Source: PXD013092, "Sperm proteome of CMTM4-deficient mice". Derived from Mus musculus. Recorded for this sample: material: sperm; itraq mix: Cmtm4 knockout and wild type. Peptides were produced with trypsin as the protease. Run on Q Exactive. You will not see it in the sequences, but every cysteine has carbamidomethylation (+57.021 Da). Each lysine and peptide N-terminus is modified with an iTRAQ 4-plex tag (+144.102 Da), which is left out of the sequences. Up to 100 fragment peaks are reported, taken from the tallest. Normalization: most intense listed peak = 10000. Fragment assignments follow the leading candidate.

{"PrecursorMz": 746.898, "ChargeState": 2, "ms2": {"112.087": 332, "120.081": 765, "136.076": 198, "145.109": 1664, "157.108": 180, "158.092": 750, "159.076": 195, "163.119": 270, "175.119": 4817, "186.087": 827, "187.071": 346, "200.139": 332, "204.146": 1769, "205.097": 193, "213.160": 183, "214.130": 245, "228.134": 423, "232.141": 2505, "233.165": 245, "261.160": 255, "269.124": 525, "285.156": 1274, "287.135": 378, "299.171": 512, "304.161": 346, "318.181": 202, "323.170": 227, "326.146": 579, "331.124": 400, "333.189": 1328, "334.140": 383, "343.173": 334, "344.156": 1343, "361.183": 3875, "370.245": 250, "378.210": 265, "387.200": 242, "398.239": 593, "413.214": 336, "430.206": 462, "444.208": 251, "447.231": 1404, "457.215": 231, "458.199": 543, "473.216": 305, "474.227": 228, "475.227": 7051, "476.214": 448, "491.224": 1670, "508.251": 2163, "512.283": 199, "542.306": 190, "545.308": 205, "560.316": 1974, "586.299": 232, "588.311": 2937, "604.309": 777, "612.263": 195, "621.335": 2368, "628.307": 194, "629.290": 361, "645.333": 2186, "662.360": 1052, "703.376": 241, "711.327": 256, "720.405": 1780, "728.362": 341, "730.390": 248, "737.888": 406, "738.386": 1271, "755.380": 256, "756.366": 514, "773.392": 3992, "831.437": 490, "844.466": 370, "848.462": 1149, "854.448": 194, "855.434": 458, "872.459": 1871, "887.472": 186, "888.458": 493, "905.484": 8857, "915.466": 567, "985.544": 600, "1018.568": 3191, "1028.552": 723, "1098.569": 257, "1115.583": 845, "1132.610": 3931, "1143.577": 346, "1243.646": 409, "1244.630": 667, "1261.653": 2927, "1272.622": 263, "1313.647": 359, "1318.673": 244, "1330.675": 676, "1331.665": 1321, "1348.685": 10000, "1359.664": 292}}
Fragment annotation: 175.119 [y1 +R], 304.161 [y2 +E], 508.251 [y4 +FG], 621.335 [y5 +L], 720.405 [y6 +V], 848.462 [y7 +Q], 905.484 [y8 +G], 1018.568 [y9 +L], 1261.653 [y11 +EN], 232.141 [b1 +S], 361.183 [b2 +E], 475.227 [b3 +N], 588.311 [b4 +L], 645.333 [b5 +G], 773.392 [b6 +Q], 872.459 [b7 +V], 985.544 [b8 +L], 1132.610 [b9 +F], 1318.673 [b11 +GE], 157.108 [y1-18], 158.092 [y1-17], 287.135 [y2-17], 344.156 [y3-17], 491.224 [y4-17], 604.309 [y5-17], 703.376 [y6-17], 831.437 [y7-17], 887.472 [y8-18], 888.458 [y8-17], 1243.646 [y11-18], 1244.630 [y11-17], 343.173 [b2-18], 457.215 [b3-18], 458.199 [b3-17], 628.307 [b5-17], 755.380 [b6-18], 756.366 [b6-17], 854.448 [b7-18], 855.434 [b7-17], 1115.583 [b9-17], 204.146 [a1], 333.189 [a2], 447.231 [a3], 560.316 [a4], 844.466 [a7], 737.888 [precursor-18(2+)], 738.386 [precursor-17(2+)], 159.076 [internal-GE-28], 186.087 [internal-GQ], 187.071 [internal-GE], 200.139 [internal-NL-28], 205.097 [internal-FG], 213.160 [internal-VL], 228.134 [internal-NL], 233.165 [internal-LF-28], 261.160 [internal-LF], 285.156 [internal-NLG], 299.171 [internal-LGQ], 318.181 [internal-LFG], 334.140 [internal-FGE], 398.239 [internal-LGQV], 413.214 [internal-NLGQ], 112.087 [imm. R-17], 120.081 [imm. F], 145.109 [whole tag]
Matches:
- SENLGQVLFGER (prob. 0.99)
Mods: only the fixed ones; Monoisotopic mass: 1491.7803 Da; Protein match: Transmembrane 9 superfamily member 2 (Tm9sf2, P58021); Residues: 92-103; Taxon: Mus musculus; Neutral mass: 1491.781 Da; Peptide ends: one end was not made by the enzyme